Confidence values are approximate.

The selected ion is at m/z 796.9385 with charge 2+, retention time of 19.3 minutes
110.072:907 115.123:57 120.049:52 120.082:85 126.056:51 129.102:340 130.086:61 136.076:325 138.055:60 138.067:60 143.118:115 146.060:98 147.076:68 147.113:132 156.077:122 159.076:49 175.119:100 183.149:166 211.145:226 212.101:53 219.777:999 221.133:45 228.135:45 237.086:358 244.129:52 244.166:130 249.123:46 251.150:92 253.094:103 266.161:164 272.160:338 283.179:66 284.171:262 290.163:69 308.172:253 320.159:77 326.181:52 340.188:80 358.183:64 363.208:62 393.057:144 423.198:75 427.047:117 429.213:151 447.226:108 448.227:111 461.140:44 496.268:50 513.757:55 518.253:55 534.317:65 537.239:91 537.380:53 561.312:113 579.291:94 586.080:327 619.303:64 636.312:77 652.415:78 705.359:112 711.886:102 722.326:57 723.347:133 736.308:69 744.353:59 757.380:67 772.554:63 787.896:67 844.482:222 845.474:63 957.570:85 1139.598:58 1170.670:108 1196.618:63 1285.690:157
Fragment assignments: 147.113 = y1 +K, 284.171 = y2 +H, 534.317 = y4 +HL, 844.482 = y7 +PNV, 957.570 = y8 +L, 1170.670 = y10 +NV, 1285.690 = y11 +N[+0.9840], 711.886 = y12++ +H, 308.172 = b3 +VAH, 423.198 = b4 +N[+0.9840], 537.239 = b5 +N, 636.312 = b6 +V, 1196.618 = b11, 129.102 = y1-H2O, 130.086 = y1-NH3, 266.161 = y2-H2O, 290.163 = b3-H2O, 143.118 = a2, 448.227 = int(PNVH), 561.312 = int(PNVHL), 110.072 = imm H
ID: VAHN[+0.9840]NVLPNVHLHK
Posterior probability: 0.98
Modified residues: deamidation on N4; Precursor error: +2.6 ppm; Matched intensity: 36%; Backbone bonds with an ion: 10 of 13; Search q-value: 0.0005; Protein: 60S ribosomal protein L13 (PF3D7_0814000, Q8IAX6); Protein positions: 2-15; Protein's organism: Plasmodium falciparum; Observed mass: 1591.862 Da; Order not shown by the fragments: V1-A2, P8-V10

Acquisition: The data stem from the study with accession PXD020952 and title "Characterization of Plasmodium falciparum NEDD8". Organism(s): Plasmodium falciparum D10. The sample: strain: D10; material: asexual erythrocytic stage parasites (saponin-isolated); genotype: expressing HA-tagged PfNEDD8; treatment: anti-HA immunoprecipitation; medium: RPMI1640-albumax in human erythrocytes; time: asynchronous culture; extract: anti-HA immunoprecipitate, in-gel trypsin digest. Enzymatic digestion was performed using trypsin. Instrument: Q Exactive HF (fragmentation by HCD).